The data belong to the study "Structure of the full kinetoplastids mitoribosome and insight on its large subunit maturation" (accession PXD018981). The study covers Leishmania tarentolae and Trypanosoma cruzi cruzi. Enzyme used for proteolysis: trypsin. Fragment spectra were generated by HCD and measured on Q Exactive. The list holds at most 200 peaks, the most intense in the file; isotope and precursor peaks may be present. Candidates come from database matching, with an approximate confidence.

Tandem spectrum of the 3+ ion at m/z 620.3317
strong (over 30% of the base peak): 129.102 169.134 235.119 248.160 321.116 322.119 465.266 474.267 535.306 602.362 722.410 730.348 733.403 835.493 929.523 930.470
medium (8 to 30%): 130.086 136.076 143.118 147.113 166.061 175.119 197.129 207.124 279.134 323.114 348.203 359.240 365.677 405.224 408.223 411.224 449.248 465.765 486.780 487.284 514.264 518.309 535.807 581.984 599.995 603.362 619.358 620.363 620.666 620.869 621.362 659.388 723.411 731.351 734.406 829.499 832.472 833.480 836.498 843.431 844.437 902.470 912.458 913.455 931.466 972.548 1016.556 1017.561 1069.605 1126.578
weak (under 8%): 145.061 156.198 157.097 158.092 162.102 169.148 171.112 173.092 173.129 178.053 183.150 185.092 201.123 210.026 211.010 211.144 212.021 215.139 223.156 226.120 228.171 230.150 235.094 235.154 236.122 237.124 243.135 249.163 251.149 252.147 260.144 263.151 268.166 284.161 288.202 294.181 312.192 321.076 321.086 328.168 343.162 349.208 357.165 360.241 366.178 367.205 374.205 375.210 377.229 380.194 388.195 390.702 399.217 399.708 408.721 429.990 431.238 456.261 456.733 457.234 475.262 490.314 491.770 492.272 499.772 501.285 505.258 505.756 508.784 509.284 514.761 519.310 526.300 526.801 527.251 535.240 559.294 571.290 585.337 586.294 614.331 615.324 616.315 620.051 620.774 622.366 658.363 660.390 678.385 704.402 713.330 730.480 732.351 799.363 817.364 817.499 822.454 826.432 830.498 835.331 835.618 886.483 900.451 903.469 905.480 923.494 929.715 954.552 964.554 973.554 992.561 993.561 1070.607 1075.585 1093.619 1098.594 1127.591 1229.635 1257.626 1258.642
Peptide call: SGSRLNDISPVMKDAIR
How sure: secure, 99%
Mods: none
Formula: C77H135N25O26S
Error: +0.1 ppm
Protein match: GTP-binding protein-like protein (LtaPh_2602600, A0A640KJ98)
Taxon: Leishmania tarentolae
Identified fragments: 175.119 is y1 | 288.202 is y2 | 359.240 is y3 | 474.267 is y4 | 602.362 is y5 | 733.403 is y6 | 367.205 is y6^2 | 832.472 is y7 | 929.523 is y8 | 465.266 is y8^2 | 1016.556 is y9 | 508.784 is y9^2 | 886.483 is y16^2 | 145.061 is b2 | 388.195 is b4 | 615.324 is b6 | 730.348 is b7 | 365.677 is b7^2 | 843.431 is b8 | 930.470 is b9 | 514.264 is b10^2 | 1126.578 is b11 | 1257.626 is b12 | 158.092 is y1-NH3 | 456.261 is y4-H2O | 585.337 is y5-NH3 | 408.223 is y7-NH3^2 | 499.772 is y9-H2O^2 | 357.165 is b7-NH3^2 | 912.458 is b9-H2O | 456.733 is b9-H2O^2 | 505.258 is b10-H2O^2 | 902.470 is a9 | 1098.594 is a11 | 1229.635 is a12 | 614.331 is parent-H2O^3 | 157.097 is internal SP-CO | 169.134 is internal PV-CO | 173.129 is internal IS-CO | 185.092 is internal SP | 197.129 is internal PV | 201.123 is internal IS | 260.144 is internal MK | 284.161 is internal SPV | 328.168 is internal PVM | 343.162 is internal LND | 571.290 is internal PVMKD | 360.241 is y3 M+1 | 366.178 is b7^2 M+1 | 408.721 is y7-NH3^2 M+1 | 465.765 is y8^2 M+1 | 505.756 is b10-H2O^2 M+1 | 509.284 is y9^2 M+1 | 514.761 is b10^2 M+1 | 603.362 is y5 M+1 | 731.351 is b7 M+1 | 732.351 is b7 M+2 | 734.406 is y6 M+1 | 833.480 is y7 M+1 | 844.437 is b8 M+1 | 903.469 is a9 M+1 | 913.455 is b9-H2O M+1 | 931.466 is b9 M+1 | 1017.561 is y9 M+1 | 1127.591 is b11 M+1
Likely also present: GLPHITPIYTK, 2+, precursor 620.36. Ions: 147.113 is y1 | 171.112 is b2 | 248.160 is y2 | 268.166 is b3 | 405.224 is b4 | 411.224 is y3 | 518.309 is b5 | 619.358 is b6 | 621.362 is y5 | 722.410 is y6 | 835.493 is y7 | 972.548 is y8 | 992.561 is b9 | 1069.605 is y9